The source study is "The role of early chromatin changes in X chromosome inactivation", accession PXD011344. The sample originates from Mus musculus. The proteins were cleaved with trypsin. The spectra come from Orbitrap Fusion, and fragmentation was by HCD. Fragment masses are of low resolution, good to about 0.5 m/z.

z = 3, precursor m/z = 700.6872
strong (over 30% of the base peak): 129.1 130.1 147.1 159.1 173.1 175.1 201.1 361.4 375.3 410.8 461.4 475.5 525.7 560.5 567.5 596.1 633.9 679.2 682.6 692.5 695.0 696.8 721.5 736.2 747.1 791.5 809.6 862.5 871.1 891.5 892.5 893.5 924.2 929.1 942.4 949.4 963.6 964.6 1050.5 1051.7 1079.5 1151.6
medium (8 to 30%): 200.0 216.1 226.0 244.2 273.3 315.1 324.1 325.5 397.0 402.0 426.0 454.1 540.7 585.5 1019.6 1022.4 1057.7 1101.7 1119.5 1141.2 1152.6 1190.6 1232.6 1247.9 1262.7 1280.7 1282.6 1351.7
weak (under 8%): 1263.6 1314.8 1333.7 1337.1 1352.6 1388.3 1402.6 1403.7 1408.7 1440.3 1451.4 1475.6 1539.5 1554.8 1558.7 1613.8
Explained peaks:
129.1,y1-H2O
147.1,y1
375.3,b7++
410.8,b8++
475.5,b9++
525.7,y10++ or b10++
560.5,b11-H2O++
585.5,b17+++
695.0,precursor-H2O+++
791.5,y7
892.5,y8
893.5,y8 isotope
949.4,b9
963.6,y9
964.6,y9 isotope
1050.5,y10 or b10
1119.5,b11-H2O
1151.6,y11
1152.6,y11 isotope
1190.6,b12-H2O
1262.7,y12-H2O
1280.7,y12
1333.7,y13-H2O
1351.7,y13
1352.6,y13 isotope
Plausible peptides:
1. HKESPAVAETSATSEDLSLK, 99%
Chemical formula: C88H146N24O35
Theoretical neutral mass: 2099.0382 Da
Precursor error: +0.7 ppm
Intensity explained: 36%
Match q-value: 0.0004
Protein: Histone-lysine N-methyltransferase, H3 lysine-36 specific (Nsd1, O88491)
Position in protein: 690-709
Precursor neutral mass: 2099.040 Da